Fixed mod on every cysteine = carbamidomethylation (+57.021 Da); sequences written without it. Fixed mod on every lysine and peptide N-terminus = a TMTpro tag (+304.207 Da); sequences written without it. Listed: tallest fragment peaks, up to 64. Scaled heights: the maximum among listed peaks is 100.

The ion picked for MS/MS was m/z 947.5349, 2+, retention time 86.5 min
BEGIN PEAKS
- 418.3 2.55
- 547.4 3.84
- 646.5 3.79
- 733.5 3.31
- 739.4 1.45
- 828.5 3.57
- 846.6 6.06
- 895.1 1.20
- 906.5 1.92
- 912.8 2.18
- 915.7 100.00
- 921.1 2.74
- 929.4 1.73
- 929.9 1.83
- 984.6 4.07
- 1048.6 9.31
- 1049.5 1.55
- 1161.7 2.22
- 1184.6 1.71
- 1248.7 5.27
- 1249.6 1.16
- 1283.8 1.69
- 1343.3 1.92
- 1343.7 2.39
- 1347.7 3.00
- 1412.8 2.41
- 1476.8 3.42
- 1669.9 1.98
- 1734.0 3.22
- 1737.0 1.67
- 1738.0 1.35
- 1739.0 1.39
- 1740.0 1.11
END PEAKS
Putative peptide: LEVSLPSSLGM[Oxidation]TIAR - 0.45; LEVSLPSSLGM[Oxidation]TLAR - 0.45
Leucine and isoleucine cannot be told apart here.
Measured neutral mass: 1893.055 Da
Explained peaks under the best match:
418.3,b1
547.4,b2
646.5,b3
733.5,b4
828.5,b5-H2O
846.6,b5
915.7,a6
1048.6,y10
1049.5,y10 13C
1161.7,y11
1248.7,y12
1249.6,y12 13C
1347.7,y13
1476.8,y14

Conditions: The biological material was derived from Streptomyces formicae. Experimental condition: material: whole-cell biomass; medium: SFM agar; time: 5 days growth. enzyme=trypsin. Acquisition details: instrument Orbitrap Eclipse, fragmentation CID. Fragments were measured at unit resolution, so match them within 0.5 m/z.